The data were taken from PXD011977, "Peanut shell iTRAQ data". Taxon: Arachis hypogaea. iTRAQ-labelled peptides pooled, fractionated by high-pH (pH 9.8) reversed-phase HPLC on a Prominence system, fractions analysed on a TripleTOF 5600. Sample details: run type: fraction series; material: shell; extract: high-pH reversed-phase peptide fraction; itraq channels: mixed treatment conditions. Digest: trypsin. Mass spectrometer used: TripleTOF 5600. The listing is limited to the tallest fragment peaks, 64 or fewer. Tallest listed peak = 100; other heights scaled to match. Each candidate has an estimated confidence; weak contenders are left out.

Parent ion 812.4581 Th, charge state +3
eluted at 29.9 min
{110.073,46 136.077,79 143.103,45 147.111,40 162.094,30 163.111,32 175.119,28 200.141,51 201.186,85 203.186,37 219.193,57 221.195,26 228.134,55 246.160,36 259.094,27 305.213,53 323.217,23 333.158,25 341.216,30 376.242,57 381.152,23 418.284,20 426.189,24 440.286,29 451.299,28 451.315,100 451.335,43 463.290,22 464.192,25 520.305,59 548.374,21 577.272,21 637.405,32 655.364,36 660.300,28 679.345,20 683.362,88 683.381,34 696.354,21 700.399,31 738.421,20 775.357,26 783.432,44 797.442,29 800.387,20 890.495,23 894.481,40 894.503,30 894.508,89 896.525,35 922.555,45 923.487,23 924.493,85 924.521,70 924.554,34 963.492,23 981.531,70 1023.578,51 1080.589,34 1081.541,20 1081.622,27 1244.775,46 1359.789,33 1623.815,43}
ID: [+304.2054]-ASGYQIVGFQVSPC[+57.0215]SVK[+304.2054]
Estimated probability: 99%
Modified residues: an iTRAQ 8-plex tag on the N-terminus, carbamidomethylation on C14 and an iTRAQ 8-plex tag on K17; Molecular formula: C95[13C]14H175N27[15N]2O31S; Calculated monoisotopic mass: 2434.3140 Da; Explained intensity: 29%; Neutral mass: 2434.352 Da; Order taken from the database: A1-S2, Q5-I6, F9-V11, C14-V16
Interpreted peaks:
136.077  Imm-Y
305.213  whole tag
333.158  int(GFQ)
341.216  int(QIV)
451.315  y_1+
463.290  b_2+
520.305  b_3+
683.362  b_4+
797.442  y_4+
894.503  y_5+
924.521  b_6+
981.531  y_6+
1023.578  b_7+
1080.589  b_8+